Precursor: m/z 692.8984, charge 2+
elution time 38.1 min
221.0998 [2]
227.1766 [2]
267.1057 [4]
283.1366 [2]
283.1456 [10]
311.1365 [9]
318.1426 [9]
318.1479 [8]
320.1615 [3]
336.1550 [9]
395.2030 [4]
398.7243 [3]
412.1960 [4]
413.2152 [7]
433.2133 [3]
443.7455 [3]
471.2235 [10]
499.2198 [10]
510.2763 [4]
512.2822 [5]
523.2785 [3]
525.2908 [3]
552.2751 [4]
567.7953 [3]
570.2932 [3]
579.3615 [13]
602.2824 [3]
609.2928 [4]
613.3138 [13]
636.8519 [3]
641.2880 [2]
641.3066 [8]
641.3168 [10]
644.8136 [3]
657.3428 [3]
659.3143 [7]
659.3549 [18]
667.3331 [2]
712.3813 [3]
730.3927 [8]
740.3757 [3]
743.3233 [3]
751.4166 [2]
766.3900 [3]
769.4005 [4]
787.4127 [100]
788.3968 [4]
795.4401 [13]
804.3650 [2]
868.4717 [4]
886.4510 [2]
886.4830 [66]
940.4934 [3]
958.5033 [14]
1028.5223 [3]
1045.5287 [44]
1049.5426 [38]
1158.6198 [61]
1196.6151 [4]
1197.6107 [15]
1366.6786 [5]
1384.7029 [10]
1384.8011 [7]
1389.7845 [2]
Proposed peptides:
#1 IIISYTDYIKR (0.99)
Calculated monoisotopic mass: 1383.7762 Da
Precursor error: +4.4 ppm
Matched intensity: 23%
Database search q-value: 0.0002
Peaks accounted for: 227.1766 b2, 579.3615 y4, 795.4401 y6, 940.4934 y7-H2O, 958.5033 y7, 1045.5287 y8, 1158.6198 y9
Likely also present: STFYVGAFVEHK (2+, m/z 692.85): 336.1550 b3, 413.2152 y3, 499.2198 b4, 512.2822 y4, 659.3549 y5, 730.3927 y6, 787.4127 y7, 886.4830 y8, 1049.5426 y9, 1196.6151 y10

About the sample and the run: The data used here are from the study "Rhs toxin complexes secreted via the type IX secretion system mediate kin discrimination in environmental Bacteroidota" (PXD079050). Species: Chryseobacterium nematophagum. Experimental condition: material: culture supernatant (secreted proteins); time: overnight culture; extract: TCA precipitation. The protein sample was treated with trypsin for digestion. Which instrument? timsTOF HT.